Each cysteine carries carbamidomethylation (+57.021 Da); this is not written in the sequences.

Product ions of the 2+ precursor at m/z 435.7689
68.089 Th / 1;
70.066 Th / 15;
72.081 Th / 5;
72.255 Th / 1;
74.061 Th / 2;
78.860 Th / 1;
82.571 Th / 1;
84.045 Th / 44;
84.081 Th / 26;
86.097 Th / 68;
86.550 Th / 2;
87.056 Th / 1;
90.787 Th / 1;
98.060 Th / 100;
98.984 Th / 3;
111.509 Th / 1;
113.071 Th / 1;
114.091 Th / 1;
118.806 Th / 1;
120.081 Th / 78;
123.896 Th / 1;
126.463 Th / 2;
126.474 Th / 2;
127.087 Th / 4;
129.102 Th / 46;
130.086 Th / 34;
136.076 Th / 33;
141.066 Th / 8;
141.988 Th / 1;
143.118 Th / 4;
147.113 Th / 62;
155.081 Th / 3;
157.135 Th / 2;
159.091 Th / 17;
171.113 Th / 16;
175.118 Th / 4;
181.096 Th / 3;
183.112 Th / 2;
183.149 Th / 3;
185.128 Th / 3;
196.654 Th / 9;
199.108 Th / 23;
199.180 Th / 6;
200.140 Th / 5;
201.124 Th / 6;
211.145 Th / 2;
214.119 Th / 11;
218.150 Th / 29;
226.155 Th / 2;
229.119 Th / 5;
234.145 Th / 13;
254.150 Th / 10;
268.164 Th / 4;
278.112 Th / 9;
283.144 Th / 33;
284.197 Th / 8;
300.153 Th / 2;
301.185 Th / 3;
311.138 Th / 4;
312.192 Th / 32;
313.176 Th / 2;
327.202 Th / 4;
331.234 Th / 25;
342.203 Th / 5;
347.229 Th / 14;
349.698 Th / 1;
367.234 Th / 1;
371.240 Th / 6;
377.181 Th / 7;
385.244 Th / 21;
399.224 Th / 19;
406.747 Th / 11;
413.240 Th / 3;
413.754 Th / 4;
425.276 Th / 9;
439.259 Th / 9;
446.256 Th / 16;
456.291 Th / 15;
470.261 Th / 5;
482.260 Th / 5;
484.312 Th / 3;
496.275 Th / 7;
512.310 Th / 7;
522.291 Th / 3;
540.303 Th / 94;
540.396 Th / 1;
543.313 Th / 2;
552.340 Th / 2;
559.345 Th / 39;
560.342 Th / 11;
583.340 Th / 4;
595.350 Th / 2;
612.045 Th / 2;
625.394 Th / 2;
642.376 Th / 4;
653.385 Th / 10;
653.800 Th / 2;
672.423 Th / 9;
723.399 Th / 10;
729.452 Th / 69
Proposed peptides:
* IPTVEIAK, probability 0.90
PTMs: none
Mass error: +1.2 ppm
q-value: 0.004
Measured neutral mass: 869.523 Da
Termini: one end was not made by the enzyme
Stretches of unproven order: I1-P2, V4-E5
Fragment matches: {"540.30": "b5", "86.10": "L/I immonium", "147.11": "y1", "129.10": "y1-H2O", "84.05": "E-H2O immonium", "559.35": "y5", "130.09": "y1-NH3", "312.19": "b3", "218.15": "y2", "84.08": "K-NH3 immonium", "331.23": "y3", "70.07": "P immonium", "653.39": "b6", "284.20": "a3", "512.31": "a5", "201.12": "y2-NH3", "200.14": "y2-H2O", "342.20": "int(VEI)", "72.08": "V immonium", "642.38": "y6-H2O", "413.24": "int(VEIA)", "183.15": "a2", "522.29": "b5-H2O", "625.39": "a6", "211.15": "b2", "74.06": "T immonium"}

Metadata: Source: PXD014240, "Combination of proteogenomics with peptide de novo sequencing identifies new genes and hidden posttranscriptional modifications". Origin (species): Sordaria macrospora. The sample: strain: R19027 (wild type); genotype: wild type; genome: PRJNA391581; material: mycelium; time: 7 days; medium: BMM liquid medium; method: trypsin digestion, pH 8. Digest: trypsin.